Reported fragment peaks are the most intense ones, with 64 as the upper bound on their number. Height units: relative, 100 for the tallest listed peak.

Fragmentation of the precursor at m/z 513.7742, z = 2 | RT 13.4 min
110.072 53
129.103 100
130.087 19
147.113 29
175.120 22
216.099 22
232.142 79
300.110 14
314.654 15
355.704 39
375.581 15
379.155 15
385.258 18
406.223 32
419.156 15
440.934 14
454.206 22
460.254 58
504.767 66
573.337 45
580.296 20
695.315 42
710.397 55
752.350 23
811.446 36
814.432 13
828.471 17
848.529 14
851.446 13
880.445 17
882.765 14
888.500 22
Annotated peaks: 175.120 -> y1; 232.142 -> y2; 460.254 -> y4; 573.337 -> y5; 710.397 -> y6; 355.704 -> y6(2+); 811.446 -> y7; 406.223 -> y7(2+); 216.099 -> b2; 454.206 -> b4; 504.767 -> precursor-H2O(2+); 110.072 -> Imm-H
Peptide candidates:
  NTTHILDGR 99%
Elemental formula: C42H71N15O15
Monoisotopic mass: 1025.5254 Da
Error: +8.2 ppm
Intensity explained: 54%
Termini: one end was not made by the enzyme
Residues whose order the peaks leave open: N1-T2, L6-D7

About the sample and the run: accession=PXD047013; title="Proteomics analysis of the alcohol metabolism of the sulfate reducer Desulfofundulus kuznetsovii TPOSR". Biological source: Desulfofundulus sp. TPOSR. Sample details: strain: TPOSR (DSM 110707); genome: GCF_011393055.1; material: cells; treatment: lactate (20 mM) as electron donor; time: mid-exponential phase. Cleaved with trypsin. The fragmentation method was HCD, and the measurements were made on Orbitrap Exploris 480.